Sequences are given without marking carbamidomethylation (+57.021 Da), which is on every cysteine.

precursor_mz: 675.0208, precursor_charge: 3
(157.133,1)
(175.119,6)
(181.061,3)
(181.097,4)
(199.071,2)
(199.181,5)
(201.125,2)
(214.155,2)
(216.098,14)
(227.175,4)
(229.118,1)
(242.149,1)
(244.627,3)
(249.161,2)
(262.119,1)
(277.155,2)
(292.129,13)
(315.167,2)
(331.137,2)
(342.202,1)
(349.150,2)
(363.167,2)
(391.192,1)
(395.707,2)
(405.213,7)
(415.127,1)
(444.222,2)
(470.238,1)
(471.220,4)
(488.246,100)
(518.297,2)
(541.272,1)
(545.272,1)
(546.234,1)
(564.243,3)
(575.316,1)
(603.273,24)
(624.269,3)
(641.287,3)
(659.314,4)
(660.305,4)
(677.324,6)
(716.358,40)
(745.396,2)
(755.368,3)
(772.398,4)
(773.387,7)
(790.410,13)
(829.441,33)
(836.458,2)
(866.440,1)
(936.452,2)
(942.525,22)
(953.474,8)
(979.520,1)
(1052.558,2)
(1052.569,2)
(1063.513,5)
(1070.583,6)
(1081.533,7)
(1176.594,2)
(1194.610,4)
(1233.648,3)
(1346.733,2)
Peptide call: SQFNSILYQLLLDPSER
Confidence: very strong, 99%
Modifications: none
Theoretical neutral mass: 2022.0422 Da
Error: -0.8 ppm
Share of listed intensity explained: 91%
Backbone bonds with an ion: 13 of 16
Order not shown by the fragments: S1-Q2, N4-S5, S15-E16
Peak annotations: [(175.12, "y1"), (199.07, "b2-NH3"), (199.18, "internal-IL-CO"), (201.13, "internal-SI"), (214.16, "internal-QL-CO"), (216.10, "b2"), (227.18, "internal-IL"), (229.12, "internal-LD"), (242.15, "internal-QL"), (244.63, "y4²⁺"), (249.16, "internal-LY-CO"), (262.12, "internal-FN"), (277.16, "internal-LY"), (292.13, "internal-YQ"), (315.17, "internal-NSI"), (331.14, "internal-FNS-H2O"), (342.20, "internal-LLD"), (349.15, "internal-FNS"), (363.17, "b3"), (391.19, "y3"), (405.21, "internal-LYQ"), (470.24, "y4-H2O"), (471.22, "y4-NH3"), (488.25, "y4"), (518.30, "internal-ILYQ"), (546.23, "b5-H2O"), (564.24, "b5"), (603.27, "y5"), (659.31, "b6-H2O"), (660.31, "b6-NH3"), (677.32, "b6"), (716.36, "y6"), (772.40, "b7-H2O"), (773.39, "b7-NH3"), (790.41, "b7"), (829.44, "y7"), (936.45, "b8-NH3"), (942.53, "y8"), (953.47, "b8"), (1052.57, "y9-H2O"), (1063.51, "b9-H2O"), (1070.58, "y9"), (1081.53, "b9"), (1194.61, "b10"), (1233.65, "y10"), (1346.73, "y11")]

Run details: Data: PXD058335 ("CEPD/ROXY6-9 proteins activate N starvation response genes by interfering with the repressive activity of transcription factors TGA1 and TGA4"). The biological source of the sample is Arabidopsis thaliana. Recorded for this sample: strain: Col-0; material: root; treatment: biotin 150 µM, 1 h; extract: streptavidin pull-down of biotinylated proteins. Proteins were digested with trypsin. Spectra from Q Exactive HF. Multiply charged fragments may be listed at their singly charged m/z, since the data were charge-deconvoluted.